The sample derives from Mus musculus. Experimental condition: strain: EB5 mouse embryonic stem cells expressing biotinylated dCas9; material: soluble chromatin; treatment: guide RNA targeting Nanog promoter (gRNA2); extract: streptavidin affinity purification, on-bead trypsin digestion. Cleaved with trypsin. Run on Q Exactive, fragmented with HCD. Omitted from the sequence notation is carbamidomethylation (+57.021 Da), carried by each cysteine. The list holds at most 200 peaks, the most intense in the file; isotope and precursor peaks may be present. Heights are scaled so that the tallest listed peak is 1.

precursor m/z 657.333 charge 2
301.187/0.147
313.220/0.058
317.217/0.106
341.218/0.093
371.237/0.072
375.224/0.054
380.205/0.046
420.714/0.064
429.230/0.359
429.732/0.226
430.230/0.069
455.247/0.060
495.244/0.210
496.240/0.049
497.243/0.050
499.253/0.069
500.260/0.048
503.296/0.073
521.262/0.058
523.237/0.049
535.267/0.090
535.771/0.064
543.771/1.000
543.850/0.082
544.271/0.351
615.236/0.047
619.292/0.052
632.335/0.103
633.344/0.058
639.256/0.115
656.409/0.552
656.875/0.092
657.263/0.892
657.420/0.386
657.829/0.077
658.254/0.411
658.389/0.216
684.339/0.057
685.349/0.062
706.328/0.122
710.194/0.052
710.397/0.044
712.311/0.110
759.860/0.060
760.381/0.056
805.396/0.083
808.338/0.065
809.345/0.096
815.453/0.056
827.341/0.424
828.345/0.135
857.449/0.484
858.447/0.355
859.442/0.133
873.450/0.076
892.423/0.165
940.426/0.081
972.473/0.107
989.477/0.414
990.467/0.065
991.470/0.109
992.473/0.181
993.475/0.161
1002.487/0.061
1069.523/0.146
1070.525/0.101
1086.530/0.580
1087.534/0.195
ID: NIPPSVSEDDLK
Conf.: near certain
Theoretical neutral mass: 1312.6511 Da; Backbone bonds with an ion: 7 of 11; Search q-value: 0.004; Protein's organism: Mus musculus; Precursor neutral mass: 1312.651 Da; Cleavage: one end was not made by the enzyme
Annotated peaks: 375.224 y3 +DLK, 619.292 y5 +ED, 706.328 y6 +S, 805.396 y7 +V, 892.423 y8 +S, 989.477 y9 +P, 495.244 y9^2, 1086.530 y10 +P, 543.771 y10^2, 544.271 y10^2+i, 1087.534 y10+i